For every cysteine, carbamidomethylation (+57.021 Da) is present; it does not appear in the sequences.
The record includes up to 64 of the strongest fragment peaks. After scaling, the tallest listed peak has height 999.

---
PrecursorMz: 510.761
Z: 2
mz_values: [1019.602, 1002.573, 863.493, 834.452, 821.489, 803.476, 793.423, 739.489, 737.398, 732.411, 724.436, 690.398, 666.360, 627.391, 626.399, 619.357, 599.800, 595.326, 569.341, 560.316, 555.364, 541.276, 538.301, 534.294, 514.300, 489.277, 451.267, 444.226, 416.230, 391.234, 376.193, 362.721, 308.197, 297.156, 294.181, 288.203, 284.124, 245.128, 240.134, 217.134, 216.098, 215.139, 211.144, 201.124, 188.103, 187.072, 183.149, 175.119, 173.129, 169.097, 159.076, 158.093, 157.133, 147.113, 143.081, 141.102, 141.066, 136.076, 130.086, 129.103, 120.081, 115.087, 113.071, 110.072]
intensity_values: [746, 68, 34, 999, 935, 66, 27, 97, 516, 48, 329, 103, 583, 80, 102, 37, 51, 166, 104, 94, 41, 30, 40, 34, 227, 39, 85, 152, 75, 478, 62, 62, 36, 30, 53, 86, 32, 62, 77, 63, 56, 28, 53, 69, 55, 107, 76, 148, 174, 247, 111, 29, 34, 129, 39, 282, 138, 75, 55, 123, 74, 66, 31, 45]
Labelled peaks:
| m/z | ion |
|---|---|
| 147.113 | y1 |
| 294.181 | y2 |
| 391.234 | y3 |
| 538.301 | y4 |
| 595.326 | y5 |
| 666.360 | y6 |
| 737.398 | y7 |
| 834.452 | y8 |
| 187.072 | b2 |
| 284.124 | b3 |
| 129.103 | y1-H2O |
| 130.086 | y1-NH3 |
| 159.076 | a2 |
| 240.134 | internal PAA |
| 297.156 | internal PAAG |
| 444.226 | internal PAAGF |
| 541.276 | internal PAAGFP |
| 120.081 | imm F |
Ranked matches:
#1 ADPAAGFPFK (0.99)
Mods: none; Formula: C49H69N11O13; Calculated mass: 1019.5076 Da; Backbone bonds with an ion: 8 of 9; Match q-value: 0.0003; Neutral mass: 1019.507 Da; Stretches of unproven order: A1-D2

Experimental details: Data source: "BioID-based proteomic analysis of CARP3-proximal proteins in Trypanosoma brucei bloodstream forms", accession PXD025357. The sample comes from Trypanosoma brucei. Recorded for this sample: material: cells; time: bloodstream form. Digestion: trypsin. Source instrument: Q Exactive. Fragment peaks have been charge-reduced to 1+ wherever their charge could be determined.